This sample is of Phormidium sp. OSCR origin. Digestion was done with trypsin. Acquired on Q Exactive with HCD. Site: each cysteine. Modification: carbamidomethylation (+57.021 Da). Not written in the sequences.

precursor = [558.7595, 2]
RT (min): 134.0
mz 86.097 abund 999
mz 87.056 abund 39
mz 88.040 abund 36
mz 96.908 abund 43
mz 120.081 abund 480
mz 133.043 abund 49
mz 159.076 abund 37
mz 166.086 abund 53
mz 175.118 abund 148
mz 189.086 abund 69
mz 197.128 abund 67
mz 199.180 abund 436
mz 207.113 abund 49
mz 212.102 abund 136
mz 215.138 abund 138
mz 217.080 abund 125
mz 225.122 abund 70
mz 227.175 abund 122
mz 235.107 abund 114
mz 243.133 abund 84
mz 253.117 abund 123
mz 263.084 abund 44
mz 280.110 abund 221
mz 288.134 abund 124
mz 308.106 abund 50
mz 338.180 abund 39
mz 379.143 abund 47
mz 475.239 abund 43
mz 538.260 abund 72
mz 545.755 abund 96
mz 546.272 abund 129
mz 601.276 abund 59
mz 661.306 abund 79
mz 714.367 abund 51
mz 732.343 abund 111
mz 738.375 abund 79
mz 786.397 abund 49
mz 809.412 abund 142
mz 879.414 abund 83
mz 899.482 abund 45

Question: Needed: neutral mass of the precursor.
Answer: That works out to 1115.504 Da: (m/z − 1.00728) × 2.

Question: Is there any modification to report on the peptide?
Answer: No modification to report.

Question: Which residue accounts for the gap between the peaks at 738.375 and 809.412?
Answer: The residue matching the gap of 71.037 is alanine (A), residue mass 71.037.

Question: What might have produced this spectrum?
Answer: CFASIFTDR (confidence 90%); or CFASLFTDR (confidence 5%)
The I/L forms fit the peaks equally well.

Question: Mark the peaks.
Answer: 86.097 is L/I immonium; 120.081 is F immonium; 280.110 is a(2)+; 175.118 is y(1)+; 809.412 is y(7)+; 217.080 is int(TD); 738.375 is y(6)+; 538.260 is y(4)+; 189.086 is int(TD-CO); 308.106 is b(2)+; 133.043 is a(1)+; 379.143 is b(3)+; 159.076 is int(AS); 88.040 is D immonium
Probable second peptide in the scan: IIELDPNFADAHYR (3+, m/z 558.61): 227.175 is b(2)+; 338.180 is y(2)+; 475.239 is y(3)+; 661.306 is y(5)+; 732.343 is y(6)+; 879.414 is y(7)+